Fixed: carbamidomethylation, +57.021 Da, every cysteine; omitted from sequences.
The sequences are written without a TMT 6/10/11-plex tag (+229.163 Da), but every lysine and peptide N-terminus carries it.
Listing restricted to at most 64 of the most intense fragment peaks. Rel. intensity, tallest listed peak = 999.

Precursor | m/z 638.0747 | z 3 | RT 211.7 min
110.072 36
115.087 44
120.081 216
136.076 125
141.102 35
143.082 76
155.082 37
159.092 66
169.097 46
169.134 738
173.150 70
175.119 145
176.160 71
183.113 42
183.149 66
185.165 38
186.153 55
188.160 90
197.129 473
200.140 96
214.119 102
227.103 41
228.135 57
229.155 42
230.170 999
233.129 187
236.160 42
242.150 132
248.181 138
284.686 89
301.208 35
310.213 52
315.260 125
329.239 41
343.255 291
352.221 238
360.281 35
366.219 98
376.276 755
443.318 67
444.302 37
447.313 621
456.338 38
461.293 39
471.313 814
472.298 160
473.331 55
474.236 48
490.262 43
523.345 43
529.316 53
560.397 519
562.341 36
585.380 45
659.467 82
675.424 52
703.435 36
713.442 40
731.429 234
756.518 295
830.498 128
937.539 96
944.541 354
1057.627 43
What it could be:
1) LQPYVNIVPVIAK - 0.99
Precursor error: +3.1 ppm; Precursor neutral mass: 1911.202 Da; Stretches of unproven order: P3-Y4
Annotated peaks:
- 136.076: immonium Y
- 169.134: internal-VP-28
- 197.129: internal-VP
- 200.140: internal-NI-28
- 214.119: internal-VN
- 228.135: internal-NI
- 230.170: intact tag
- 310.213: internal-IVP
- 315.260: a1
- 343.255: b1
- 376.276: y1
- 443.318: a2
- 447.313: y2
- 471.313: b2
- 474.236: internal-PYVN
- 560.397: y3
- 659.467: y4
- 703.435: a4
- 731.429: b4
- 756.518: y5
- 830.498: b5
- 944.541: b6
- 1057.627: b7

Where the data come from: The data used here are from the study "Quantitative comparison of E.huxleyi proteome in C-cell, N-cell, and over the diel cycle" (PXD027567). Sample: Emiliania huxleyi. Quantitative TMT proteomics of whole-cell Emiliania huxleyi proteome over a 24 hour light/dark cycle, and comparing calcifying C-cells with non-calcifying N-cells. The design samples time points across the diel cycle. Cleaved with trypsin. Mass spectrometer: Q Exactive HF. Fragmentation method: HCD.